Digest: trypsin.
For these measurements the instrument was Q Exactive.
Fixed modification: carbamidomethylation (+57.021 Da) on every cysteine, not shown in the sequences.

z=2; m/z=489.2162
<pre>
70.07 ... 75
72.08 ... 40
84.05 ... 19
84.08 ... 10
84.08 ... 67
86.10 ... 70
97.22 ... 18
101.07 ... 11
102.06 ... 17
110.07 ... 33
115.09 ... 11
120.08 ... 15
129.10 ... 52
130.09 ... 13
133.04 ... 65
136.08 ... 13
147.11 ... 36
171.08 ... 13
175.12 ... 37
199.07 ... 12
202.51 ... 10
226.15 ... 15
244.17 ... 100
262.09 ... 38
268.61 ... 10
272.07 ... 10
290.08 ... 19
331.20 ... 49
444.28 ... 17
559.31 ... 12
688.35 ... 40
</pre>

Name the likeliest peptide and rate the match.
CEEDISPK
Confidence: near certain

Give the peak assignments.
147.11 → y1+
244.17 → y2+
331.20 → y3+
444.28 → y4+
559.31 → y5+
688.35 → y6+
290.08 → b2+
129.10 → y1-H2O+
130.09 → y1-NH3+
226.15 → y2-H2O+
272.07 → b2-H2O+
133.04 → a1+
262.09 → a2+
70.07 → imm(P)
84.05 → imm(E-H2O)
84.08 → imm(K-NH3)
86.10 → imm(L/I)
102.06 → imm(E)

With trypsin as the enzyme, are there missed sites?
No missed cleavages.

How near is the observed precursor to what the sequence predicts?
The theoretical value, m/z 489.2159, yields a relative error of +0.7 ppm.

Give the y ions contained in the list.
y1, y2, y3, y4, y5 and y6.